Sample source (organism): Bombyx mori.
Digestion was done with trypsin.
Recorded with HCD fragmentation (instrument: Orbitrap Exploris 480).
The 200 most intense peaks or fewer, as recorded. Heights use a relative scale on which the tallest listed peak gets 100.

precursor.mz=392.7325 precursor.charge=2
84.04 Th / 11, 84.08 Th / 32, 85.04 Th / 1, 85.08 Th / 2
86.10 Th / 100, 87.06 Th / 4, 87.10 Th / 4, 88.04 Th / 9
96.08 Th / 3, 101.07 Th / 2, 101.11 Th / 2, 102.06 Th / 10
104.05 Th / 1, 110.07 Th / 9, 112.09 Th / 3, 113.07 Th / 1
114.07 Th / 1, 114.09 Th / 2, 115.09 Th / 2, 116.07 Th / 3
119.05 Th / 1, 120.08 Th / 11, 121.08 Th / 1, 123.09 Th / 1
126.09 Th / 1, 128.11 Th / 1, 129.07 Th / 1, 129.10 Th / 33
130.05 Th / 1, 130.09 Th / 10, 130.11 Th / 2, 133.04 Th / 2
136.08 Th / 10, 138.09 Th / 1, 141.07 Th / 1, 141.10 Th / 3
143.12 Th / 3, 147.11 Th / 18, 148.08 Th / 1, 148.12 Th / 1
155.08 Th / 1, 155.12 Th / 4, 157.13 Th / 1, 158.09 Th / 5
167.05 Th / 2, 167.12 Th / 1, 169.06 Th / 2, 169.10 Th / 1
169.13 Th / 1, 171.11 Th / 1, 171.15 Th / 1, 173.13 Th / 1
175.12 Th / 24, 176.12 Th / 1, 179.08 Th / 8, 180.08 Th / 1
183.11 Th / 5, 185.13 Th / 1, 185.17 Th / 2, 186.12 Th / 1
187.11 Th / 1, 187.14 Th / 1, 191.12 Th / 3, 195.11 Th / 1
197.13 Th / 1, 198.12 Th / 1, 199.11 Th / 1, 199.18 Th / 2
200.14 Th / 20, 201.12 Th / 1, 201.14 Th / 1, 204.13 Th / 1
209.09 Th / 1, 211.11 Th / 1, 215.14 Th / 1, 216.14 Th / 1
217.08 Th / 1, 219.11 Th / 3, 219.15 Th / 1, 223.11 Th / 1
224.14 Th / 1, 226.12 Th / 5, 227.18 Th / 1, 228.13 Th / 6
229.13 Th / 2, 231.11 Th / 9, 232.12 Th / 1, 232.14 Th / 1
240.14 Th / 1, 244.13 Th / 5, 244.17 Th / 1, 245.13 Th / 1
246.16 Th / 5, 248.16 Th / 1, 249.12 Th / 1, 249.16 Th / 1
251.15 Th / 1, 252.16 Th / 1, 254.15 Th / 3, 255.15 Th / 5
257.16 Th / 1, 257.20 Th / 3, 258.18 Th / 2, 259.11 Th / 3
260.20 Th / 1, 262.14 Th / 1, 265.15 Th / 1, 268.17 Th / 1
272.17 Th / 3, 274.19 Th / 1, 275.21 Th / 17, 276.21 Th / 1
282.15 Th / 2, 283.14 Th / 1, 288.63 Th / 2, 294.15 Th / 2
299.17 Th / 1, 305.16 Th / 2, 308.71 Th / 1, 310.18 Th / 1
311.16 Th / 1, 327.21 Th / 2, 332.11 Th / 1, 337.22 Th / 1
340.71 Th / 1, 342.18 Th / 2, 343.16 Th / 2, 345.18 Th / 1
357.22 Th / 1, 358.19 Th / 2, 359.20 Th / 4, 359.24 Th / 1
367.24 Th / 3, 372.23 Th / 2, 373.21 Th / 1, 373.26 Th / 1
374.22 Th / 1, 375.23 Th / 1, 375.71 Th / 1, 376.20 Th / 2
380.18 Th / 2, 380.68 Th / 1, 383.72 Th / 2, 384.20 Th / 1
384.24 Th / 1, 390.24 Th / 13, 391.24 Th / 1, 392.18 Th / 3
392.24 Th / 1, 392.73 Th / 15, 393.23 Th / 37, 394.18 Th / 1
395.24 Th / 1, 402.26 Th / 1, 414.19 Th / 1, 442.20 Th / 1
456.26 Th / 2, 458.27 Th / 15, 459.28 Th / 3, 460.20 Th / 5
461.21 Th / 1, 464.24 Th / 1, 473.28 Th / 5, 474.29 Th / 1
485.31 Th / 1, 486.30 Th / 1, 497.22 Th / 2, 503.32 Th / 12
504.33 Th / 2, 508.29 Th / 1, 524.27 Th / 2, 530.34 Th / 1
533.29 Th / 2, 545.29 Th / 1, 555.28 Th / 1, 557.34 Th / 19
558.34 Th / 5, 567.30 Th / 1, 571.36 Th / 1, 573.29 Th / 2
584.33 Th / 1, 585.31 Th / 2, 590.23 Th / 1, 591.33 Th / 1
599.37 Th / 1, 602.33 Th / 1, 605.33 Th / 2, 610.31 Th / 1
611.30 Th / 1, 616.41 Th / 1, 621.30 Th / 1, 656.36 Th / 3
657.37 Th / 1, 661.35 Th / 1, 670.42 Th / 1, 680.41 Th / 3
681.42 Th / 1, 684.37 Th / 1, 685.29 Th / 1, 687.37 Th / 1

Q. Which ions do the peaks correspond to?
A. {"147.11": "y1+ +K", "275.21": "y2+ +K", "390.24": "y3+ +D", "503.32": "y4+ +L", "252.16": "y4++", "616.41": "y5+ +L", "308.71": "y5++", "169.06": "b2+ +[Gln->pyro-Glu]-QG", "282.15": "b3+ +L", "129.10": "y1-H2O+", "130.09": "y1-NH3+", "257.20": "y2-H2O+", "258.18": "y2-NH3+", "372.23": "y3-H2O+", "373.21": "y3-NH3+", "485.31": "y4-H2O+", "84.04": "a1+", "141.07": "a2+", "254.15": "a3+", "357.22": "int. LDK", "84.08": "imm. K-NH3", "86.10": "imm. L/I", "88.04": "imm. D", "101.07": "imm. Q", "101.11": "imm. K", "85.08": "imm. K-NH3 isotope", "87.10": "imm. L/I isotope", "130.11": "y1-H2O+ isotope", "148.12": "y1+ isotope", "276.21": "y2+ isotope", "391.24": "y3+ isotope", "392.24": "y3+ 2nd isotope", "504.33": "y4+ isotope"}

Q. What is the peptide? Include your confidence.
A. [Gln->pyro-Glu]-QGLLDKK
Estimated confidence: good, 95%

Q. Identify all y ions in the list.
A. y1, y2, y3, y4 and y5.

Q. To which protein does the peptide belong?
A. Uncharacterized protein (A0A8R2AQY1), residues 181 to 187.

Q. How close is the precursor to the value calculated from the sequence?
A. The theoretical value, m/z 392.7318, yields a relative error of +1.8 ppm.